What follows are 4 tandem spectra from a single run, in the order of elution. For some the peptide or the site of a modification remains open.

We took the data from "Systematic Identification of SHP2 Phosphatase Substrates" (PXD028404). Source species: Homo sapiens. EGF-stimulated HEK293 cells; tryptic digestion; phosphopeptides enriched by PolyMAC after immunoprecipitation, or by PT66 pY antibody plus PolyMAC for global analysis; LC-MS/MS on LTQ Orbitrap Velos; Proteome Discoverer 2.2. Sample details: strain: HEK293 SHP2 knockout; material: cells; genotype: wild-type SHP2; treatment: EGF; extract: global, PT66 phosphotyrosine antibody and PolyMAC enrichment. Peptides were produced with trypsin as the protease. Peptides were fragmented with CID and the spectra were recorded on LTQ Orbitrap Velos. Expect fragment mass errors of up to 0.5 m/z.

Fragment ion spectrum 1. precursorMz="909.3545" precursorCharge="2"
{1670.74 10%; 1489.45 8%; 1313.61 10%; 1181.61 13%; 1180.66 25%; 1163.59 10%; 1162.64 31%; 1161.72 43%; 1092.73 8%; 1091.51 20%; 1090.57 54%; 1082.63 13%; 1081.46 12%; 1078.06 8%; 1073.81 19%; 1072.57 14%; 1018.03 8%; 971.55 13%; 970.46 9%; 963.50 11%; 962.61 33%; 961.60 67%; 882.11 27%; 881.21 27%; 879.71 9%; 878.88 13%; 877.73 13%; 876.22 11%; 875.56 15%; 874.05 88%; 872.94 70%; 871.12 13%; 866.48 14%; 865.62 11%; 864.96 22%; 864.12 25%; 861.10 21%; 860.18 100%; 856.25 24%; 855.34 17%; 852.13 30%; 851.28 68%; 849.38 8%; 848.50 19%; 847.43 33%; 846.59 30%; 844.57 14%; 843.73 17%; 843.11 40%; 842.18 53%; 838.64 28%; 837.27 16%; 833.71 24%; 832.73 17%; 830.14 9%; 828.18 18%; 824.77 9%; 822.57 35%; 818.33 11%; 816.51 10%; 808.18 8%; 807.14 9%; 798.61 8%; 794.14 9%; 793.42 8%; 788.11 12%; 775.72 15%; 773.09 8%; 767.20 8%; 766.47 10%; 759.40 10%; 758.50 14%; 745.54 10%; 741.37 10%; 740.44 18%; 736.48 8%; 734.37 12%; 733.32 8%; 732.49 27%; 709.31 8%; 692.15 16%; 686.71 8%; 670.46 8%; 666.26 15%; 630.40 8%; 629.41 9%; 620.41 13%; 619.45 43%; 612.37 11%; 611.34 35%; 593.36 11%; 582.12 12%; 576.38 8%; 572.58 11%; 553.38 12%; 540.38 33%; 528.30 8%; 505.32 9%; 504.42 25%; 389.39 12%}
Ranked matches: {"ETES[+79.9663]EAEDNLDDLEK isolated at M+1": 0.60, "ET[+79.9663]ESEAEDNLDDLEK isolated at M+1": 0.35}
The peaks do not settle the modification site.
Observed mass: 1816.694 Da (M+1 peak)
Marked peaks, assuming the first:
* 389.39 = y3
* 504.42 = y4
* 505.32 = y4 isotope
* 619.45 = y5
* 620.41 = y5 isotope
* 629.41 = b6-H3PO4
* 709.31 = b6-H2O
* 732.49 = y6
* 733.32 = y6 isotope
* 758.50 = b7-H3PO4
* 794.14 = y13++
* 846.59 = y7
* 860.18 = parent-H3PO4++
* 961.60 = y8
* 962.61 = y8 isotope
* 971.55 = b8
* 1072.57 = y9-H2O
* 1090.57 = y9
* 1091.51 = y9 isotope
* 1161.72 = y10
* 1162.64 = y10 isotope
* 1313.61 = b11
* 1670.74 = b14

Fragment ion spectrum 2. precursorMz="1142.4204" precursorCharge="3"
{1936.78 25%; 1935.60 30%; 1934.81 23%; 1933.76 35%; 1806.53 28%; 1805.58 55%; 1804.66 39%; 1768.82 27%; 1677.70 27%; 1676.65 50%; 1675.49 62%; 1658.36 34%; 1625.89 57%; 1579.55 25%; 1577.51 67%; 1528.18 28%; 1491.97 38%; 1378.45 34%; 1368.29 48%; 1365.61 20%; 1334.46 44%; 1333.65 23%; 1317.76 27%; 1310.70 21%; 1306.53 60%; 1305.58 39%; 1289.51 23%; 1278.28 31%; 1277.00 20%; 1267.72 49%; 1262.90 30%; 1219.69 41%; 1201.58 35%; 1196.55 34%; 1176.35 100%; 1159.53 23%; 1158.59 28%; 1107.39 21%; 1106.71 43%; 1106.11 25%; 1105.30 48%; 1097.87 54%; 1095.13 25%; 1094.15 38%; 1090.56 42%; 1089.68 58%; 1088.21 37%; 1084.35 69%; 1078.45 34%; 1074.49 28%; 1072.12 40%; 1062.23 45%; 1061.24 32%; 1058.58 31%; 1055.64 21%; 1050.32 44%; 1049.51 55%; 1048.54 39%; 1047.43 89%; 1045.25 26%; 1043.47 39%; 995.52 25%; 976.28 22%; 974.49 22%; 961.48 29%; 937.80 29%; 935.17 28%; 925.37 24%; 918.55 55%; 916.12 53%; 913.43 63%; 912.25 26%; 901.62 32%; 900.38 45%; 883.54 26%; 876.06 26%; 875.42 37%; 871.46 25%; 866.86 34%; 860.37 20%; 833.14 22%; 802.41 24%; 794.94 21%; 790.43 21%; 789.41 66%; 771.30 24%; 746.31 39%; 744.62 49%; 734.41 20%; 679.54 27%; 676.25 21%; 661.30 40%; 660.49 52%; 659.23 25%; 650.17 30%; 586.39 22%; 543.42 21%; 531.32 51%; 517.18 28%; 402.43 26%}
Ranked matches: {"EEIQDEEDDDDY[+79.9663]VEEGEEEEEEEEGGLR isolated at M+1": 0.95}
Observed mass: 3424.239 Da (M+1 peak)
Marked peaks:
* 402.43 = y4
* 531.32 = y5
* 660.49 = y6
* 771.30 = y7-H2O
* 789.41 = y7
* 790.43 = y7 isotope
* 875.42 = y15++
* 918.55 = y8
* 925.37 = y16++
* 1047.43 = y9
* 1048.54 = y9 isotope
* 1158.59 = y10-H2O
* 1159.53 = y10-H2O isotope
* 1176.35 = y10
* 1305.58 = y11
* 1333.65 = b11
* 1625.89 = b27++
* 1675.49 = b13
* 1676.65 = b13 isotope
* 1804.66 = b14
* 1933.76 = b15
* 1934.81 = b15 isotope

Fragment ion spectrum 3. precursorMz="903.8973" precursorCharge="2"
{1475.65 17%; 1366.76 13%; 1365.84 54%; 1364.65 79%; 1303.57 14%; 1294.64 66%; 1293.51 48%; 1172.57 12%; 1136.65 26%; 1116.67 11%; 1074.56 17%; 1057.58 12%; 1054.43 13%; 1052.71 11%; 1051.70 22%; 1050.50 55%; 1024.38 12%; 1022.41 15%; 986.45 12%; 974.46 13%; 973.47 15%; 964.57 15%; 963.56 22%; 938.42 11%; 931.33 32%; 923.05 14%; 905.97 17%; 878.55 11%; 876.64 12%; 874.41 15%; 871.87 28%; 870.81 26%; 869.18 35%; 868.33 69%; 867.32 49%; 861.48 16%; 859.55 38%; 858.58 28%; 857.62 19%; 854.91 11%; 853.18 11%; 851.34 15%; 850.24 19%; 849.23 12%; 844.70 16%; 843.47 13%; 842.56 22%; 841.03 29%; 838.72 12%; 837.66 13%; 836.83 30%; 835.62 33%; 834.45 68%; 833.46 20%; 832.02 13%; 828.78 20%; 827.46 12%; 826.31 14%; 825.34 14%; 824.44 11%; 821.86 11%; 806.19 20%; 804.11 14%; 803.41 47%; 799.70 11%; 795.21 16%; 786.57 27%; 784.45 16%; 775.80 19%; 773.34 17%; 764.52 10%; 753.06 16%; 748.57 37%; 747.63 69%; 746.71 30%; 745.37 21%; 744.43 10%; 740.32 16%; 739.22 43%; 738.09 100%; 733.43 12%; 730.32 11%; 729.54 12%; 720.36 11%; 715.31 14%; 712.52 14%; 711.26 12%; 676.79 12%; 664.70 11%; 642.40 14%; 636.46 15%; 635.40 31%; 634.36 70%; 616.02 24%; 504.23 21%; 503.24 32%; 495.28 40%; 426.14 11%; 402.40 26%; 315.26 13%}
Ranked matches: {"EAIQAY[+79.9663]SESLMTSAPK isolated at M+1": 0.90}
Observed mass: 1805.780 Da (M+1 peak)
Marked peaks:
* 315.26 = y3
* 495.28 = b5-H2O
* 503.24 = y5
* 634.36 = y6
* 635.40 = y6 isotope
* 803.41 = y14++
* 825.34 = b7-H2O
* 826.31 = b7-NH3
* 834.45 = y8
* 835.62 = y8 isotope
* 963.56 = y9
* 964.57 = y9 isotope
* 1050.50 = y10
* 1172.57 = b10
* 1293.51 = y11
* 1303.57 = b11
* 1364.65 = y12
* 1365.84 = y12 isotope
* 1475.65 = y13-NH3

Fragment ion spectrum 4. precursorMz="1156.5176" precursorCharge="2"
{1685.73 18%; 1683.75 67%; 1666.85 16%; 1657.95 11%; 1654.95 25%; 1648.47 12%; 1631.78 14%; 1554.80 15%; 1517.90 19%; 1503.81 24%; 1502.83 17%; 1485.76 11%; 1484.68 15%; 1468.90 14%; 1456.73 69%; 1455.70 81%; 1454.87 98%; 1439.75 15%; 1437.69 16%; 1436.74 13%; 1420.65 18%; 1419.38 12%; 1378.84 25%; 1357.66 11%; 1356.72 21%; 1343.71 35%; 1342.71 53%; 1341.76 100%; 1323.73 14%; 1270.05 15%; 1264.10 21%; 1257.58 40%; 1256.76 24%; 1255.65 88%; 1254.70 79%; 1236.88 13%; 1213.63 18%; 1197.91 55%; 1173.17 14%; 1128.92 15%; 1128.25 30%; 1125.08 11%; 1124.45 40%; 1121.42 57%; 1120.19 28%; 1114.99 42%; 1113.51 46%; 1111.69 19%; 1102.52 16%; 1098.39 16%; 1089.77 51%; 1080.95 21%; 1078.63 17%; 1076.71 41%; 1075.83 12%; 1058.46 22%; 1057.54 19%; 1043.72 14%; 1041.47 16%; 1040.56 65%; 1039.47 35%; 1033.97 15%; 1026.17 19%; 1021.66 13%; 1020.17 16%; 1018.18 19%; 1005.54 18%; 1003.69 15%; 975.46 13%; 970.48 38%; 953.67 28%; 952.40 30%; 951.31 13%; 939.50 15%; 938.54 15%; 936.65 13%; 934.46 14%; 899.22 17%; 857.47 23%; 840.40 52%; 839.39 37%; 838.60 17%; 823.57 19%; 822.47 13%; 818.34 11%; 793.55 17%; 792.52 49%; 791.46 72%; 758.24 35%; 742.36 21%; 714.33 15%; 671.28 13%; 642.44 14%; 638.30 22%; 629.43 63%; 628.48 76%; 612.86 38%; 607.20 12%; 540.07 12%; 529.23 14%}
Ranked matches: {"DLY[+79.9663]ANTVLSGGTTM[+15.9949]YPGIADR isolated at M+1": 0.99}
Observed mass: 2311.021 Da (M+1 peak)
Marked peaks:
* 628.48 = y6
* 758.24 = b6
* 791.46 = y7
* 839.39 = b7-H2O
* 840.40 = b7-NH3
* 857.47 = b7
* 938.54 = y8
* 952.40 = b8-H2O
* 970.48 = b8
* 1039.47 = y9
* 1040.56 = b9-NH3
* 1041.47 = b9-NH3 isotope
* 1057.54 = b9
* 1197.91 = y11
* 1254.70 = y12
* 1323.73 = y13-H2O
* 1341.76 = y13
* 1342.71 = y13 isotope
* 1356.72 = b13-NH3
* 1357.66 = b13-NH3 isotope
* 1454.87 = y14
* 1455.70 = y14 isotope
* 1502.83 = b14-H2O
* 1503.81 = b14-NH3
* 1654.95 = y16
* 1666.85 = b15-NH3
* 1683.75 = b15